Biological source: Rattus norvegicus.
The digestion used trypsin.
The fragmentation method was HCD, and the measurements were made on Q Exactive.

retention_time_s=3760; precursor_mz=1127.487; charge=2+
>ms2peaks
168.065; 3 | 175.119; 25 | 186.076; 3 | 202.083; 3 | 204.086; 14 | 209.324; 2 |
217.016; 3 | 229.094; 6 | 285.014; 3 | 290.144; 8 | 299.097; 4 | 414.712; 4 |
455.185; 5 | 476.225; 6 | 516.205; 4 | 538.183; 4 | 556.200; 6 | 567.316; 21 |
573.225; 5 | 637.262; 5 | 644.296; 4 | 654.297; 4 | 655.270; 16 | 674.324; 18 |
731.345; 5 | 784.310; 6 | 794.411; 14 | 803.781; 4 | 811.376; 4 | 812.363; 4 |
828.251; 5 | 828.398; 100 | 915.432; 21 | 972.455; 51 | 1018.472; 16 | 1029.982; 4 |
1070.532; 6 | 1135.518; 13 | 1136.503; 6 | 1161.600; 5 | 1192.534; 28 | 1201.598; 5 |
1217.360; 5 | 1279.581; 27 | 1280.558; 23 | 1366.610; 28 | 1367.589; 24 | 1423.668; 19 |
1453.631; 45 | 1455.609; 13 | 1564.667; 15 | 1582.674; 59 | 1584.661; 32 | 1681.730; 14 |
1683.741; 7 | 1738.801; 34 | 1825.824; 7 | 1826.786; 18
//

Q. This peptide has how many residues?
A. 22 residues long.

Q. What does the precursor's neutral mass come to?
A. In daltons, 2252.959, from (m/z − 1.00728) × 2.

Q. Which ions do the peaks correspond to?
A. 175.119 [y1], 202.083 [internal-NS], 229.094 [internal-NN], 290.144 [y2], 476.225 [y3], 516.205 [b5], 556.200 [b6-NH3], 573.225 [b6], 655.270 [b7-NH3], 674.324 [y5], 731.345 [y6], 784.310 [b8-NH3], 811.376 [y7-NH3], 828.398 [y7], 915.432 [y8], 972.455 [y9], 1135.518 [y10], 1192.534 [y11], 1279.581 [y12], 1366.610 [y13], 1453.631 [y14], 1564.667 [y15-H2O], 1582.674 [y15], 1681.730 [y16]

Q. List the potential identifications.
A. AENNSGVESSSGYGSPGPTWDR (confident)

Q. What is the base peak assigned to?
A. At m/z 828.398 the ion is y7, which denotes the last 7 residues (PGPTWDR), charge 1+.

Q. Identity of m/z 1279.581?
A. That peak, m/z 1279.581, is y12: the last 12 residues (SGYGSPGPTWDR), charge 1+.